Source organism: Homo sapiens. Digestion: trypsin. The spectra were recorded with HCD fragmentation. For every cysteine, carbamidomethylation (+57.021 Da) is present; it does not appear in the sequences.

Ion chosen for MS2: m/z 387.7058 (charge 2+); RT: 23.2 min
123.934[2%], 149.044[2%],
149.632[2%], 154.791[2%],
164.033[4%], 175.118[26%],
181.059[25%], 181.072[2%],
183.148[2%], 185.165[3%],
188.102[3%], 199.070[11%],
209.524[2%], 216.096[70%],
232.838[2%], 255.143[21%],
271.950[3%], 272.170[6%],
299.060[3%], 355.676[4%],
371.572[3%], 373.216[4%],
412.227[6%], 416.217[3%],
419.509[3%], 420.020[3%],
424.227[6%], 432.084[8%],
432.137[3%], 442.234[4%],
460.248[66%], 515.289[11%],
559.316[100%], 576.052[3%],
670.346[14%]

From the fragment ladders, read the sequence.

The neutral mass is 773.397 Da for the 2+ precursor at m/z 387.7058.

Start at 19.018 (water plus a proton) and follow the y series from the C-terminus:
y1 175.118: +156.100 = R
y2 272.170: +97.052 = P
y3 373.216: +101.046 = T
y4 460.248: +87.032 = S
y5 559.316: +99.068 = V
The gap from the last y ion to the whole peptide (MH+) is 215.09, which corresponds to a gap, perhaps N + T, or Q + S

Sequence with mass gaps: <gap 215.09>VSTPR.

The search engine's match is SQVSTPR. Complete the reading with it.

The gap of 215.09 is SQ, calculated 215.091.
Calculated mass 773.403 Da; observed 773.397 Da.

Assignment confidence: very strong, 99%
Peak labels: y1 = 175.12, a2 = 188.10, b2-NH3 = 199.07, b2 = 216.10, y2-NH3 = 255.14, y2 = 272.17, y3 = 373.22, y4-H2O = 442.23, y4 = 460.25, y5 = 559.32, y6-NH3 = 670.35